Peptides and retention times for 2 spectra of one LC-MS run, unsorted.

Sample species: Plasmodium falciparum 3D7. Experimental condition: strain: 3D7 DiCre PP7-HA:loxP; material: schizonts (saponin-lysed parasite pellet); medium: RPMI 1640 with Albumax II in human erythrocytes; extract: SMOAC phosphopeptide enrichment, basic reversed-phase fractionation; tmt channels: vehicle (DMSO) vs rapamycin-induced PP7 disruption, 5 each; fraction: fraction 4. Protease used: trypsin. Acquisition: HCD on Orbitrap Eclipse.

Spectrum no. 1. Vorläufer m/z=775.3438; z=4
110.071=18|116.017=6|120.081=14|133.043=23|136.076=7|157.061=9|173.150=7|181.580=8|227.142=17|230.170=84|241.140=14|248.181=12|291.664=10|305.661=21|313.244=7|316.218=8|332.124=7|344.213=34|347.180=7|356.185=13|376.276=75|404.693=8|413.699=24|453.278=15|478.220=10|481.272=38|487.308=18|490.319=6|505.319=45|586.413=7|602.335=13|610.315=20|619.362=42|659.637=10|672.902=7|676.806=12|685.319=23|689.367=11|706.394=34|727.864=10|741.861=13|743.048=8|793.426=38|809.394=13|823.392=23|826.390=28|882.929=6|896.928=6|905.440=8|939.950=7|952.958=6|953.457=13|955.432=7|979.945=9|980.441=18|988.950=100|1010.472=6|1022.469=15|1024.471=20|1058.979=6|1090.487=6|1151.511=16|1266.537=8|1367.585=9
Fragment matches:
110.071  imm(H)
120.081  imm(F)
133.043  imm(C(cam))
136.076  imm(Y)
230.170  intact tag
241.140  b2²⁺
305.661  b3²⁺
316.218  a1
344.213  b1
347.180  b4-H2O²⁺
356.185  b4²⁺
376.276  y1
404.693  b5-H2O²⁺
413.699  b5²⁺
453.278  a2
478.220  b6²⁺
481.272  b2
487.308  y2-H2O
505.319  y2
602.335  y3-NH3
610.315  b3
619.362  y3
676.806  b10-NH3²⁺
685.319  b10²⁺
689.367  y4-NH3
706.394  y4
741.861  b11²⁺
793.426  y5
823.392  b12²⁺
826.390  b5
896.928  b13²⁺
953.457  y6
955.432  b6
988.950  b15-H3PO4²⁺
1024.471  b16-H3PO4²⁺
Rank 1: (tmt)-NHETDEGSNRLYFS(ph)DAC(cam)SSNEK(tmt) - 0.99
RT (min): 54.0

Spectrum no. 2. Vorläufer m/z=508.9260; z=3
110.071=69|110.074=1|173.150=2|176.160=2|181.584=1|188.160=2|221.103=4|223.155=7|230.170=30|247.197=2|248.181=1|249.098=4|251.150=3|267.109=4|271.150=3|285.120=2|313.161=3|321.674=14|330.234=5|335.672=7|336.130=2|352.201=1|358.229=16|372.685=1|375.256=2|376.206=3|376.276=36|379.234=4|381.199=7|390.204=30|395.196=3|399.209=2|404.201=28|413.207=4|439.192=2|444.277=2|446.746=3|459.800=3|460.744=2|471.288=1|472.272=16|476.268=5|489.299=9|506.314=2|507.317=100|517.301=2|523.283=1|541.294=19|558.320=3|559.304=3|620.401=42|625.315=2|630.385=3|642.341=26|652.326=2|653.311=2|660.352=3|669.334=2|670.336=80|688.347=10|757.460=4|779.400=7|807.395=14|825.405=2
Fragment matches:
110.071  imm(H)
223.155  internal HI-CO
230.170  intact tag
249.098  internal EH-H2O
251.150  internal HI
267.109  internal EH
330.234  a1
358.229  b1
376.276  y1
379.234  y4²⁺
404.201  b5-H3PO4²⁺
444.277  a2
460.744  b6-H3PO4²⁺
472.272  b2
476.268  precursor-H3PO4³⁺
507.317  y2
541.294  b3-H3PO4
620.401  y3
670.336  b4-H3PO4
757.460  y4
807.395  b5-H3PO4
Rank 1: (tmt)-QNS(ph)EHIMK(tmt) - 0.99
RT (min): 37.1